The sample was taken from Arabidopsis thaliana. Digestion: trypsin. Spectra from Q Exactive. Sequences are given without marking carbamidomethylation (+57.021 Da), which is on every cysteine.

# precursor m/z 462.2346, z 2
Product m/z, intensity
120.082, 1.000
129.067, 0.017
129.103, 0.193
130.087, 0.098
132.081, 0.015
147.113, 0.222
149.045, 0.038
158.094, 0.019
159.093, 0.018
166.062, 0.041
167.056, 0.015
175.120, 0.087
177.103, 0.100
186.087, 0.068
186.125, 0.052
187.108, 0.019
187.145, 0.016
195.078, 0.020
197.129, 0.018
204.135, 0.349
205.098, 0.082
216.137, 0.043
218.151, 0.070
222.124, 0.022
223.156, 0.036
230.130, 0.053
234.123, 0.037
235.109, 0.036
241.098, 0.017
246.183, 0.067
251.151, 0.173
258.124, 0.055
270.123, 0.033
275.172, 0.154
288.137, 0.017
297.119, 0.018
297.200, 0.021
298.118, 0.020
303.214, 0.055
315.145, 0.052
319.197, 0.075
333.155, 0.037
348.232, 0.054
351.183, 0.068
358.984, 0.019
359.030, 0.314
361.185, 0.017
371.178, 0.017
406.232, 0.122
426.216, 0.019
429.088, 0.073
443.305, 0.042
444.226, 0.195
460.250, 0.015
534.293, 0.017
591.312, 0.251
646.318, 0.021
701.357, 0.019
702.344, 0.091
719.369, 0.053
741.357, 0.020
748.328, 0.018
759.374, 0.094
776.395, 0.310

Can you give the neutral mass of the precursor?
In daltons, 922.455, from (m/z − 1.00728) × 2.

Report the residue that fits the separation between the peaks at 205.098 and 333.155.
The spacing of 128.057 matches glutamine (Q), whose residue mass is 128.059.

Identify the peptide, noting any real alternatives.
1) FGQGQSTAK (confidence 99%)

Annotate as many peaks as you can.
147.113 is y1 +K; 218.151 is y2 +A; 319.197 is y3 +T; 406.232 is y4 +S; 534.293 is y5 +Q; 591.312 is y6 +G; 719.369 is y7 +Q; 776.395 is y8 +G; 205.098 is b2 +FG; 333.155 is b3 +Q; 129.103 is y1-H2O; 130.087 is y1-NH3; 701.357 is y7-H2O; 702.344 is y7-NH3; 351.183 is y7-H2O++; 759.374 is y8-NH3; 315.145 is b3-H2O; 177.103 is a2; 158.094 is GQ-CO internal; 186.087 is GQ internal; 120.082 is F immonium

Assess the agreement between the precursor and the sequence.
The deviation from the calculated m/z of 462.2327 is +4.1 ppm.

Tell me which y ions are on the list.
y1, y2, y3, y4, y5, y6, y7 and y8.

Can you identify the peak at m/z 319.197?
m/z 319.197: y3, the last 3 residues (TAK), charge 1+.

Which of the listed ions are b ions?
b2 and b3.